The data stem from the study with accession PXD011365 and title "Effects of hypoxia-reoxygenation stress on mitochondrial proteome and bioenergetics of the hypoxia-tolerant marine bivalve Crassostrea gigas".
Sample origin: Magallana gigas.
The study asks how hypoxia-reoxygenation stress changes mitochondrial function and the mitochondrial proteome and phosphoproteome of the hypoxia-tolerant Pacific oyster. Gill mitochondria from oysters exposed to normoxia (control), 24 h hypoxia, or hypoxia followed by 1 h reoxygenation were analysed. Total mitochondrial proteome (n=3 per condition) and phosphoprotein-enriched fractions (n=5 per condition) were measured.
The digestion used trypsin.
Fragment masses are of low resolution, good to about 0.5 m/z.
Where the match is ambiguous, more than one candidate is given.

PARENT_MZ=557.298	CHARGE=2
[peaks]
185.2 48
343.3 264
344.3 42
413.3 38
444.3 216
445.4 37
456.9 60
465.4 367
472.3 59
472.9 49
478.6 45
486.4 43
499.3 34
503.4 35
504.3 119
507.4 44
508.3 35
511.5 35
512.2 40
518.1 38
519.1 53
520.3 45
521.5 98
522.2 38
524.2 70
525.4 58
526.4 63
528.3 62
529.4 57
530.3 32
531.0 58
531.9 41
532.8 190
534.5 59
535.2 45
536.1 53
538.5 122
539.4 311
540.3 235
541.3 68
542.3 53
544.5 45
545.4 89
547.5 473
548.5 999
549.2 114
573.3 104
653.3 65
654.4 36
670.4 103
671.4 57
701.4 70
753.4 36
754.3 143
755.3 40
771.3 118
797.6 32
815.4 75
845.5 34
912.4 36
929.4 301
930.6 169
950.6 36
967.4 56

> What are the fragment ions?
343.3 (y3 +PVK) | 444.3 (y4 +T) | 573.3 (y5 +E) | 701.4 (y6 +Q) | 815.4 (y7 +N) | 929.4 (y8 +N) | 465.4 (y8++) | 185.2 (b2 +AI) | 413.3 (b4 +NN) | 541.3 (b5 +Q) | 670.4 (b6 +E) | 771.3 (b7 +T) | 967.4 (b9 +PV) | 912.4 (y8-NH3) | 524.2 (b5-NH3) | 653.3 (b6-NH3) | 753.4 (b7-H2O) | 754.3 (b7-NH3) | 548.5 (precursor-H2O++) | 549.2 (precursor-NH3++) | 445.4 (y4 isotope) | 654.4 (b6-NH3 isotope) | 671.4 (b6 isotope) | 755.3 (b7-NH3 isotope) | 930.6 (y8 isotope)

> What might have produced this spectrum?
AINNQETPVK
Confidence: 99%

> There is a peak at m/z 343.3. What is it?
m/z 343.3 is y3: the last 3 residues (PVK), charge 1+.